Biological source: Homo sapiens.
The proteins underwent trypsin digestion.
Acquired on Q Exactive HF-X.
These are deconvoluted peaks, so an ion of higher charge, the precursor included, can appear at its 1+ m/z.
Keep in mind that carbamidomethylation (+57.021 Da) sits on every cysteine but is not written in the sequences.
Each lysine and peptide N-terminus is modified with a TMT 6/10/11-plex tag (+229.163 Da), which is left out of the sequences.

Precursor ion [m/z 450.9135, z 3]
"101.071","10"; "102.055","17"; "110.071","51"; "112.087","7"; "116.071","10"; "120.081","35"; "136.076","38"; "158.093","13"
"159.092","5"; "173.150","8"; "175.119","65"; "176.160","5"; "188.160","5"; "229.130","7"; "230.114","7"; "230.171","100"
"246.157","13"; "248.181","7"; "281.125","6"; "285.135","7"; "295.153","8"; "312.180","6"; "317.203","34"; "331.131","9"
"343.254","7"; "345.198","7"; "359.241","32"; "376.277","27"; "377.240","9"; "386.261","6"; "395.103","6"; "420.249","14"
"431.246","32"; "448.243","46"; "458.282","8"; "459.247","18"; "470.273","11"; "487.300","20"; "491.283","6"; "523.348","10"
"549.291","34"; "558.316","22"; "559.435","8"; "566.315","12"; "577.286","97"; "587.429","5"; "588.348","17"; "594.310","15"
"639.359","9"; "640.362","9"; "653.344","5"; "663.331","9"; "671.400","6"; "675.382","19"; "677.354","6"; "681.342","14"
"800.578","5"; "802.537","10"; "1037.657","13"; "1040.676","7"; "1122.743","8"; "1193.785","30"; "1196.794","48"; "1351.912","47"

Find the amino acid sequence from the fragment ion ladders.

Taking the precursor at m/z 450.9135 with its charge of 3+, we get a neutral mass of 1349.719 Da.

Reading from the C-terminal end, the y series starts at water plus a proton (19.018):
y1 175.119: +156.101 = R
y2 246.157: +71.038 = A
y3 359.241: +113.084 = L/I
y4 487.300: +128.059 = Q
y5 588.348: +101.048 = T
y6 675.382: +87.034 = S
Delta mass, final y ion to intact peptide (MH+): 675.34 = an unread stretch

b ladder, read from the N-terminal end, beginning with a proton (1.007):
b1 317.203: +316.196 = S with the terminal +229.16
b2 448.243: +131.040 = M
b3 577.286: +129.043 = E

From b 577.286, y 675.382 and the neutral mass: 99.07 = V

The sequence assigned to this spectrum is SMEVSTQLAR, and its computed mass is 1349.718 Da. The steps do not tell L from I, so the letters chosen there are not shown by the ladders.

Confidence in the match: 0.99
Explained peaks: y1 175.119 | y2 246.157 | y3 359.241 | y4 487.300 | y5 588.348 | y6 675.382 | b1 317.203 | b2 448.243 | b3 577.286 | y1-17 158.093 | y2-17 229.130 | y4-17 470.273 | a2 420.249 | a3 549.291 | immonium Q 101.071 | immonium E 102.055 | immonium R-17 112.087 | cleaved tag 230.171